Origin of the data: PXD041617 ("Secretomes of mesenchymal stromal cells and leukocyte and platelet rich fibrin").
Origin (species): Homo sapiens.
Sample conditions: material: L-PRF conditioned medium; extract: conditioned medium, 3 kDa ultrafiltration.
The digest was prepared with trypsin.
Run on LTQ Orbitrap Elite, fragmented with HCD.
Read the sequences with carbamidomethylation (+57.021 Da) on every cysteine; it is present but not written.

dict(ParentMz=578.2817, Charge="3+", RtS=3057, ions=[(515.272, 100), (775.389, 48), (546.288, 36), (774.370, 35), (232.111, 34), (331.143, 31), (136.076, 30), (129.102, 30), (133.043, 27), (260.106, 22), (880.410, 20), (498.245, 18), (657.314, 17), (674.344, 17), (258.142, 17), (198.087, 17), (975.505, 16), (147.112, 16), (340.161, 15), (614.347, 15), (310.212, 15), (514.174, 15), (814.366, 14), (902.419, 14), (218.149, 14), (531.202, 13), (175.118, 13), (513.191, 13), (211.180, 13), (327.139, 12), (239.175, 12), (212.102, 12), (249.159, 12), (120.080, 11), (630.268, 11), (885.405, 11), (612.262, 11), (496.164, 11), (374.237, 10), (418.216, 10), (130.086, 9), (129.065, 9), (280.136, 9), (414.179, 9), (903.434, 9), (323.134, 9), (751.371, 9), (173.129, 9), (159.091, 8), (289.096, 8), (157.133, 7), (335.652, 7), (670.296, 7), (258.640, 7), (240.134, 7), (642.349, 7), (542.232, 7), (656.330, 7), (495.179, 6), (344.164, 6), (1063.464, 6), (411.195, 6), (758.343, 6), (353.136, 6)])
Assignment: QGEDTVQSLTQGDGVAK
ID confidence: 0.99
Chemical formula: C70H117N21O30
Theoretical neutral mass: 1731.8275 Da
Error: -2.5 ppm
Matched intensity: 32%
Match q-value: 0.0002
Taxon: Homo sapiens
Peptide ends: one end was not made by the enzyme
Residues whose order the peaks leave open: Q1-G2, E3-T5, S8-L9, G12-D13, G14-V15
Fragment matches:
y1: 147.11
y2: 218.15
y4: 374.24
y6: 546.29
y7: 674.34
y8: 775.39
y10: 975.51
y15^2: 774.37
b5: 531.20
b6: 630.27
y1-18: 129.10
y1-17: 130.09
y7-18: 656.33
y7-17: 657.31
b5-18: 513.19
b5-17: 514.17
b6-18: 612.26